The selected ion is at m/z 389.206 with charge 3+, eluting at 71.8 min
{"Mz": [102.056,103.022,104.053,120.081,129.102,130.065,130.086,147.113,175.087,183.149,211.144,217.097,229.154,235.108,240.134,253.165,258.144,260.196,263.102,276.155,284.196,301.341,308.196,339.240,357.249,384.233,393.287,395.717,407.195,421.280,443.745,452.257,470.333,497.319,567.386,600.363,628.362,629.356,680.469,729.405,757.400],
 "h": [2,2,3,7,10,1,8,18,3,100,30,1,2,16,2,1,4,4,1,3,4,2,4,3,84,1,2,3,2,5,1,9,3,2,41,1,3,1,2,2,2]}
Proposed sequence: DFIRNLMEK, 99%
Formula: C51H84N14O15S
Monoisotopic mass: 1164.5961 Da
Bond coverage: 5 of 8
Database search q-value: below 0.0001
Taxon: Mus musculus
Observed mass: 1164.596 Da
Residues the ladder does not order: D1-F2, R4-L6
Identified fragments: [(102.06, "Imm-E"), (104.05, "Imm-M"), (120.08, "Imm-F"), (129.10, "y1-H2O"), (130.09, "y1-NH3"), (147.11, "y1"), (235.11, "a2"), (258.14, "y2-H2O"), (263.10, "b2"), (276.16, "y2"), (395.72, "y6 2+"), (407.20, "y3"), (443.75, "y7-NH3 2+"), (452.26, "y7 2+")]

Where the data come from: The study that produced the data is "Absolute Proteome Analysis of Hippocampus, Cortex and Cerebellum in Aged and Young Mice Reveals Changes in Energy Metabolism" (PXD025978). The sample originates from Mus musculus. Protease: trypsin. Precursors were fragmented using HCD; instrument: Q Exactive HF.